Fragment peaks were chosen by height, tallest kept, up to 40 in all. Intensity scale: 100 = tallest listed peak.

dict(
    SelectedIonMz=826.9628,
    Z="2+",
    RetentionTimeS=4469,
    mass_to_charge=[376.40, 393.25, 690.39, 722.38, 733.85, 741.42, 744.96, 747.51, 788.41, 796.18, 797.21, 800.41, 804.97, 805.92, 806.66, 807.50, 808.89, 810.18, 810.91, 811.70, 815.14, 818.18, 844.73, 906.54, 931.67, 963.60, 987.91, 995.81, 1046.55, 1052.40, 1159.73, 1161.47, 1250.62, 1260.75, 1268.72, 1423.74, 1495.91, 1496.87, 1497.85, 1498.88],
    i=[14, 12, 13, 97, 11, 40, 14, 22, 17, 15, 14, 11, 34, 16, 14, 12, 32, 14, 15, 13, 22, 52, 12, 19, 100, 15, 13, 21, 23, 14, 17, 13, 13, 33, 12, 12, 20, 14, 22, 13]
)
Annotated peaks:
690.39,y6
747.51,y7 +G
931.67,y9 +LA
1046.55,y10 +D
1159.73,y11 +L
1260.75,y12 +T
393.25,b1 +[TMT6plex]-Y
722.38,b4 +TLD
906.54,b6 +LA
963.60,b7 +G
1268.72,b10 +GTF
800.41,y8-H2O
1250.62,b10-H2O
818.18,parent-H2O(2+)
Possible identities:
  [TMT6plex]-YTLDLAGGTFPLR - 0.99
Modifications: a TMT 6/10/11-plex tag on the N-terminus; Formula: C74[13C]4H122N17[15N]O21; Calculated mass: 1651.9136 Da; Precursor mass error: -1.6 ppm; Matched intensity: 49%; Backbone bonds with an ion: 7 of 12; Protein: Protein ELYS (Ahctf1, Q8CJF7); Position in protein: 331-343; Neutral mass: 1651.911 Da

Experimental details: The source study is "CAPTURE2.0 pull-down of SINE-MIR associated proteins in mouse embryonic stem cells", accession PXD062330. Biological source: Mus musculus. Digestion enzyme: trypsin. Precursors were fragmented using CID; instrument: Orbitrap Eclipse. Expect fragment mass errors of up to 0.5 m/z.